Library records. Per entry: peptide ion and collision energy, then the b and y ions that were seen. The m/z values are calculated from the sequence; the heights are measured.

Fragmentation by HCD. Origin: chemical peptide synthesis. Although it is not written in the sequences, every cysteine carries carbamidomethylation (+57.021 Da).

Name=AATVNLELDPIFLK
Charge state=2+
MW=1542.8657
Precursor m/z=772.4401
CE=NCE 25
# mz;Int.;assignment
143.081;6;b2
147.113;9;y1
244.129;35;b3
260.197;12;y2
343.198;15;b4
407.265;20;y3
457.241;11;b5
570.325;17;b6
601.345;6;y10 2+
617.402;62;y5
650.879;7;y11 2+
699.367;6;b7
701.403;6;y12 2+
732.429;38;y6
736.922;1;y13 2+
812.451;4;b8
845.513;51;y7
927.478;7;b9
974.556;100;y8
1087.640;43;y9
1137.615;3;b11
1201.683;91;y10
1284.683;2;b12
1300.751;11;y11
1397.767;1;b13
1401.799;3;y12
//

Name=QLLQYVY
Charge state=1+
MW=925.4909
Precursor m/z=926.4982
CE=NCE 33
# mz;Int.;assignment
242.150;100;b2
281.150;5;y2
355.234;56;b3
483.293;11;b4
646.356;9;b5
//

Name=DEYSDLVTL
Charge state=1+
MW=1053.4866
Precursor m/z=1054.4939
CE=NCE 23
# mz;Int.;assignment
233.150;4;y2
245.077;4;b2
408.140;8;b3
495.172;4;b4
610.199;23;b5
723.283;90;b6
810.424;3;y7
822.352;100;b7
923.399;34;b8
//

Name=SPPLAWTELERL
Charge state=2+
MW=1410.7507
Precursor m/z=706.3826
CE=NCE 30
# mz;Int.;assignment
132.102;14;y1
185.092;39;b2
282.145;17;b3
288.203;7;y2
395.229;13;b4
466.266;18;b5
530.330;6;y4
614.340;13;y10 2+
640.835;5;b11 2+
652.345;6;b6
659.372;6;y5
662.867;51;y11 2+
760.420;26;y6
946.499;44;y7
1017.536;39;y8
1130.620;13;y9
1227.673;100;y10
//